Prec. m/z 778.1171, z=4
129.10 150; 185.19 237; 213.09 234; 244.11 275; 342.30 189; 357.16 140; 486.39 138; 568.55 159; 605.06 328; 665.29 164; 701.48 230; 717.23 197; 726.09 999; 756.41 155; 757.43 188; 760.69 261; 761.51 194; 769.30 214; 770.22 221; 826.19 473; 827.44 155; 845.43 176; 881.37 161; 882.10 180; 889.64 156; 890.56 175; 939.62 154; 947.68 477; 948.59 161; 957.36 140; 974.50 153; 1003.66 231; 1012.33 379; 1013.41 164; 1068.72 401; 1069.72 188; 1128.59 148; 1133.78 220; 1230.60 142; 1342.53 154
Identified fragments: 568.55 y4, 769.30 y12++, 826.19 y13++, 947.68 y15++, 1012.33 y16++, 1068.72 y17++, 357.16 b3, 486.39 b4, 845.43 b7, 974.50 b8, 129.10 y1-H2O, 665.29 y5-NH3, 957.36 b8-NH3
Potential peptides:
1. QVEEQC(+57.02)AELEDQLQEEQNKVNH(+57.02)LNK (very low)
Measured neutral mass: 3108.439 Da

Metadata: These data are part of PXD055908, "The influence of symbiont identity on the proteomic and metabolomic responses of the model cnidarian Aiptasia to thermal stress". The material is from Exaiptasia diaphana. Protein digestion was performed with trypsin. Mass spectrometer Orbitrap Fusion Lumos, fragmentation HCD. Fragment tolerance: 0.5 m/z.